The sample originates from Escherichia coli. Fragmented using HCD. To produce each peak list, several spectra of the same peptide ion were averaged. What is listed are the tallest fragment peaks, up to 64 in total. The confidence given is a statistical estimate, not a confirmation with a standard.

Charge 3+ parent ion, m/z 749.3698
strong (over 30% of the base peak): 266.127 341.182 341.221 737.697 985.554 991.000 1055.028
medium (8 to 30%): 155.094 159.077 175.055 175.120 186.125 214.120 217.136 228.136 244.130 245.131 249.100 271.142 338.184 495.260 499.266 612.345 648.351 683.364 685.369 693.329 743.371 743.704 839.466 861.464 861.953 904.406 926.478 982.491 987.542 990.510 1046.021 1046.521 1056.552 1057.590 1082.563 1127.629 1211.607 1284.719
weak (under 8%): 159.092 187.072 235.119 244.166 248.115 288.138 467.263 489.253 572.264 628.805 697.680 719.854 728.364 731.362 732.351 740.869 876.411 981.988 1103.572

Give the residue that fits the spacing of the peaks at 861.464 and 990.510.
Gap: 129.046 | Match: glutamate (E) | Residue mass: 129.043

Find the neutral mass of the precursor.
Neutral mass = 3 × (m/z − 1.00728) = 2245.088 Da.

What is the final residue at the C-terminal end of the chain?
Arginine (R).

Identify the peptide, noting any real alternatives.
HQEETYRQALENVSTWVR
Probability: 99%

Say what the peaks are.
- y16++, 991.000
- y17++, 1055.028
- b2+, 266.127
- y17-NH3++, 1046.521
- y1+, 175.120
- int(NV), 214.120
- b2-NH3+, 249.100
- y15++, 926.478
- precursor-NH3+++, 743.704
- int(NV-CO), 186.125
- y5+, 648.351
- y17-H2O++, 1046.021
- y7+, 861.464
- y8+, 990.510
- y14++, 861.953
- y16-NH3++, 982.491
- precursor-H2O+++, 743.371
- b11++, 693.329
- int(TW), 288.138
- y16-H2O++, 981.988
- b9++, 572.264
- b2-H2O+, 248.115
- immonium W, 159.092
- b10++, 628.805

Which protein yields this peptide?
Protein HemX (hemX, P09127), residues 297 to 314.

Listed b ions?
b2, b9, b10 and b11.

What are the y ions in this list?
y1, y5, y7, y8, y14, y15, y16 and y17.

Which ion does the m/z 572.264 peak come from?
The peak at m/z 572.264 is assigned to b9++, which represents the first 9 residues (HQEETYRQA), charge 2+.